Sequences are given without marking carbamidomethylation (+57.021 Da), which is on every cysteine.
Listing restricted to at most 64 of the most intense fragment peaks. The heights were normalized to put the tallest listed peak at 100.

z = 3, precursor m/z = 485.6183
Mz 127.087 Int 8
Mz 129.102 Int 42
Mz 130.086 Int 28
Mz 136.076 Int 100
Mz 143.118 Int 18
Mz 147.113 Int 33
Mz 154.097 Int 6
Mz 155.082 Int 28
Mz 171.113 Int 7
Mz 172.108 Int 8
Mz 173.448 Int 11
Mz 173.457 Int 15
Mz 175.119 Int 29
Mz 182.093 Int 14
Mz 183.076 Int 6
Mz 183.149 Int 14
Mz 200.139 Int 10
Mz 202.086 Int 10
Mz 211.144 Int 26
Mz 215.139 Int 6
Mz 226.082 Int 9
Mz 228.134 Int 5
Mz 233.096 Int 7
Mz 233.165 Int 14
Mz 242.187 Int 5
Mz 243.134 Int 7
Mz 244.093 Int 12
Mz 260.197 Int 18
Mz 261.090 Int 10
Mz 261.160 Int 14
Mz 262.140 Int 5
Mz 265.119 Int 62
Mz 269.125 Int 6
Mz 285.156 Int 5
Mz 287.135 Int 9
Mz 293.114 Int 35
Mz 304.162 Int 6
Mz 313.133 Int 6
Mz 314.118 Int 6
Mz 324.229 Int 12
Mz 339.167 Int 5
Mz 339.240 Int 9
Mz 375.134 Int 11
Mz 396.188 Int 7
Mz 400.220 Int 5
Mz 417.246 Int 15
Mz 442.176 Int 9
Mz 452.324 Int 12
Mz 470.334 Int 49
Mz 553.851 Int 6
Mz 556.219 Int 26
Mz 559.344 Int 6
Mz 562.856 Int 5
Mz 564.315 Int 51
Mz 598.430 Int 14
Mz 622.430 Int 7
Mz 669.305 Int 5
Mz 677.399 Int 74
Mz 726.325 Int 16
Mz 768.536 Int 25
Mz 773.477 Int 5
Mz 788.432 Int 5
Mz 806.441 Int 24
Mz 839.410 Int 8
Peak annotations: y1 (147.113), y2 (260.197), y4 (470.334), y5 (598.430), y7 (768.536), y10(2+) (562.856), y1-18 (129.102), y1-17 (130.086), y2-18 (242.187), y4-18 (452.324), y10-18(2+) (553.851), b2-18 (182.093), b2-17 (183.076), b3-18 (313.133), b3-17 (314.118), b4-18 (442.176), b5-18 (556.219), b6-18 (669.305), b7-18 (726.325), b8-18 (839.410), a2 (172.108), internal NLG (285.156), internal PLI (324.229), internal IKP (339.240), internal MEN (375.134)
Best match: QAMENLGIKPLIK [99%]
Modified residues: none | Chemical formula: C65H115N17O18S | Explained intensity: 35% | Bonds covered: 6 of 12 | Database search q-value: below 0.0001 | Species: Fusobacterium nucleatum | Precursor neutral mass: 1453.833 Da | Residues whose order the peaks leave open: Q1-M3, E4-L6, G7-I8, P10-L11

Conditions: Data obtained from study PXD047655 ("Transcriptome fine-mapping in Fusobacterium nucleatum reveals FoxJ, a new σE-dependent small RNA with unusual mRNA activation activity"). Species of origin: Fusobacterium nucleatum subsp. nucleatum ATCC 23726. Conditions of this sample: strain: ATCC 23726; material: cells; genome: NZ_CP028109.1. The digesting enzyme was trypsin. The measurements used Orbitrap Fusion as the mass spectrometer and HCD for fragmentation.